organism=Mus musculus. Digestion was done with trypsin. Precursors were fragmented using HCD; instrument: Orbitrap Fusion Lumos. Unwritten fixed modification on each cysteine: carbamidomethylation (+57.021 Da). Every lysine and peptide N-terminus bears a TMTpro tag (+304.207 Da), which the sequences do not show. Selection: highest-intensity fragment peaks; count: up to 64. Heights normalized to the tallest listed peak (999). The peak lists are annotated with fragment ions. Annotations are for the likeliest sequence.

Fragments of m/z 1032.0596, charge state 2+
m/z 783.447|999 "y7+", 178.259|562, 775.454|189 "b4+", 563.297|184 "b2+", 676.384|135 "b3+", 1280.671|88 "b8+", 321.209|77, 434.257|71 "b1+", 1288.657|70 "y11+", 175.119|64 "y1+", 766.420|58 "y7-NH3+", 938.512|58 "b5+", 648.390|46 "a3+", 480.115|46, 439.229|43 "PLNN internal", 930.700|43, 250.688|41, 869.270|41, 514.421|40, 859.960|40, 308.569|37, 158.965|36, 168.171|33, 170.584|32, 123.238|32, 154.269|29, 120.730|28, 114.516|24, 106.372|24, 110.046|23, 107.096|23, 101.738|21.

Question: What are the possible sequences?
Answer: EELVYNLDPLNNLGR [99%]

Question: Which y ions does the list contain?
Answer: y1, y7 and y11.

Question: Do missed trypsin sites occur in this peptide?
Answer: The peptide contains none.

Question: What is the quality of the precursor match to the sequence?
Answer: The expected m/z is 1032.0583, making the error +1.3 ppm.